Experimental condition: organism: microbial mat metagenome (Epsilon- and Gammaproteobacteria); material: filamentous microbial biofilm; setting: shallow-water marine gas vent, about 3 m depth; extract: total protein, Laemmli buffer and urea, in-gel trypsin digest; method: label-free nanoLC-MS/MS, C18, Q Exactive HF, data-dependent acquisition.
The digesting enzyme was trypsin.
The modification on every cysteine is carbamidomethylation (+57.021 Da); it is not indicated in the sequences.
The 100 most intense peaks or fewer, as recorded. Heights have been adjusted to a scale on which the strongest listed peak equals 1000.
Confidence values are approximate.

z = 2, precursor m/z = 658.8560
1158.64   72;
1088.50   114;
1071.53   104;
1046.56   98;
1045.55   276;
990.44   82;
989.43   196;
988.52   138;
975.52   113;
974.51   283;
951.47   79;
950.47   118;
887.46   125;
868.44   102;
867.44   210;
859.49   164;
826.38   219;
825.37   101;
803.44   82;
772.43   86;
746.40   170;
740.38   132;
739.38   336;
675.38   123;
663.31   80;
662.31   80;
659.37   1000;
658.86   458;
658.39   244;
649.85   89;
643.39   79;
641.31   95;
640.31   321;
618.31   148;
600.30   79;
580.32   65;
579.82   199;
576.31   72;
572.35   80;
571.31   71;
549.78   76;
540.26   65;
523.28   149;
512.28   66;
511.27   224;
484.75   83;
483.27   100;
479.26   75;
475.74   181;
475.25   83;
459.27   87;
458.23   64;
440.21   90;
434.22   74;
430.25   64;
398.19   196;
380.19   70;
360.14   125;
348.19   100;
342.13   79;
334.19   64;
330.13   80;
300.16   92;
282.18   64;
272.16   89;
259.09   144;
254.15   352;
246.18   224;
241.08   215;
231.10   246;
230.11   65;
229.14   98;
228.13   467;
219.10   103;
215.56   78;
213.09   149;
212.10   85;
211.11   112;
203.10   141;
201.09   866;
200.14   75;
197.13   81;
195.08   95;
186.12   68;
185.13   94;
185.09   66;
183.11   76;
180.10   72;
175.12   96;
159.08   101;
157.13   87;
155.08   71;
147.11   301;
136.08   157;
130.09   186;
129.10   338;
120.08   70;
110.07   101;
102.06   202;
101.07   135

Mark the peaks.
102.06: immonium E
129.10: y1-H2O
130.09: y1-NH3
147.11: y1
159.08: b2
246.18: y2
254.15: b3-H2O
272.16: b3
300.16: int. LAD
430.25: y7 2+
440.21: b5-H2O
458.23: b5
523.28: y9 2+
571.31: b6
579.82: y10 2+
580.32: y10 2+ iso1
600.30: y5-H2O
618.31: y5
649.85: p-H2O 2+
658.86: p 2+
746.40: y6
859.49: y7
974.51: y8
975.52: y8 iso1
1045.55: y9
1046.56: y9 iso1
1071.53: b10
1158.64: y10

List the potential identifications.
GTLADLKNEEVK
P(correct): 99%

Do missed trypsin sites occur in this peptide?
Yes: after K7 (1 in all).

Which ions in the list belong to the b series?
b2, b3, b5, b6 and b10.